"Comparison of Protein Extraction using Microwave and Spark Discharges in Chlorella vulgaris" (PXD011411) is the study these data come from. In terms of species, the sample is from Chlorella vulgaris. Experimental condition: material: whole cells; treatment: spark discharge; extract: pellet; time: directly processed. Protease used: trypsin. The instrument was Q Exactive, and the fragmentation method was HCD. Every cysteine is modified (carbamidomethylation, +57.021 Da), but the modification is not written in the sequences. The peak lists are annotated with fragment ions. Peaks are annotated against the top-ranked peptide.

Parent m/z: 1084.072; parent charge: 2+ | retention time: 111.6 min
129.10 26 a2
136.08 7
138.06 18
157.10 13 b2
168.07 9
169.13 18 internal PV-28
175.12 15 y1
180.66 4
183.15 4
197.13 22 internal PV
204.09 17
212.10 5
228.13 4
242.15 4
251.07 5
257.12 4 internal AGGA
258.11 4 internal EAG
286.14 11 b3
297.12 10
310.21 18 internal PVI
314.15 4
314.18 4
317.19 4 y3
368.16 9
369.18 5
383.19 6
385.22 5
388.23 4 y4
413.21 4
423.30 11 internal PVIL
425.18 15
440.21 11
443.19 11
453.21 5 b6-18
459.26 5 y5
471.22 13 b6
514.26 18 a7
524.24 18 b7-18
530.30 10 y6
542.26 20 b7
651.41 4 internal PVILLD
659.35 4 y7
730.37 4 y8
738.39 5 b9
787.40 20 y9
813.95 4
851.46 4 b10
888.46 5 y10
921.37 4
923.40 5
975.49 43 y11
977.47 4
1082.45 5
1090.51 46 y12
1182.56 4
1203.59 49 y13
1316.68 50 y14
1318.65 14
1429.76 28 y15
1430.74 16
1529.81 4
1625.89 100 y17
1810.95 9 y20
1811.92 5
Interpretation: GVEAGGAPVILLDSTGAEAAAAAR (confident)
Mods: none
Molecular formula: C92H155N27O33
Intensity explained: 73%
Cleavages seen: 19 of 23
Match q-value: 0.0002
Protein: Rhodanese domain-containing protein (D9Q98_008717, A0A9D4YU82)
Organism: Chlorella vulgaris